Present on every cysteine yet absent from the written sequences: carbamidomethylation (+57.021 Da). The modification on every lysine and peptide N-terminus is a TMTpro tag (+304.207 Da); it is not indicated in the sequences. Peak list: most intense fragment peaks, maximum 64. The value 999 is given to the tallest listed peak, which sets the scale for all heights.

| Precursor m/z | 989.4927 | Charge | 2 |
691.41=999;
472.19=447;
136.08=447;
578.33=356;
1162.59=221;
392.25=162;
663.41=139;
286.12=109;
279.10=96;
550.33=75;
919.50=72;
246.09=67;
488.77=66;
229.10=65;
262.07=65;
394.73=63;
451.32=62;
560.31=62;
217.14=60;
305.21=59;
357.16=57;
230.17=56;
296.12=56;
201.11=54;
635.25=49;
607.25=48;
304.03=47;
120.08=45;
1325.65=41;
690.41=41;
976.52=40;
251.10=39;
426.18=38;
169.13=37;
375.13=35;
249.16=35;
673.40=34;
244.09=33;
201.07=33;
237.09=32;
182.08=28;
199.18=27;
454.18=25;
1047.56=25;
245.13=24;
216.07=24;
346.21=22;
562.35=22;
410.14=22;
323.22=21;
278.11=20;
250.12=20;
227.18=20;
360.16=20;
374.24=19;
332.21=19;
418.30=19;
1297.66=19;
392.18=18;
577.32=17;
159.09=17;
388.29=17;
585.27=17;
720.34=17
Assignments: 182.08 (y1 +Y), 296.12 (y2 +N), 392.25 (b1 +S), 578.33 (b2 +W), 691.41 (b3 +L), 919.50 (b5 +PM), 976.52 (b6 +G), 1047.56 (b7 +A), 1162.59 (b8 +D), 1325.65 (b9 +Y), 278.11 (y2-H2O), 279.10 (y2-NH3), 410.14 (y3-NH3), 560.31 (b2-H2O), 673.40 (b3-H2O), 550.33 (a2), 663.41 (a3), 1297.66 (a9), 199.18 (internal II-CO), 201.11 (internal PM-CO), 217.14 (internal IM-CO), 227.18 (internal II), 229.10 (internal PM), 244.09 (internal GAD), 245.13 (internal IM), 246.09 (internal MN), 286.12 (internal PMG), 357.16 (internal PMGA), 375.13 (internal MGAD), 392.18 (internal DYI), 472.19 (internal PMGAD), 635.25 (internal PMGADY), 136.08 (imm(Y)), 159.09 (imm(W)), 305.21 (whole tag)
Sequences that fit:
- SWLPMGADYIIMNY (prob. 0.99)
Mods: only the fixed ones | Error: +0.4 ppm | Share of listed intensity explained: 80% | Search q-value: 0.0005 | Organism: Rattus norvegicus | Measured neutral mass: 1976.971 Da | Residues whose order the peaks leave open: P4-M5, I10-M12

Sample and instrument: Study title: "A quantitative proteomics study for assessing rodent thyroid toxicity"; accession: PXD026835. Species of origin: Rattus norvegicus. Conditions of this sample: strain: Wistar (RjHan:WI), male; material: liver; fraction: 1. The proteins underwent trypsin digestion. Acquisition: HCD on Q Exactive HF.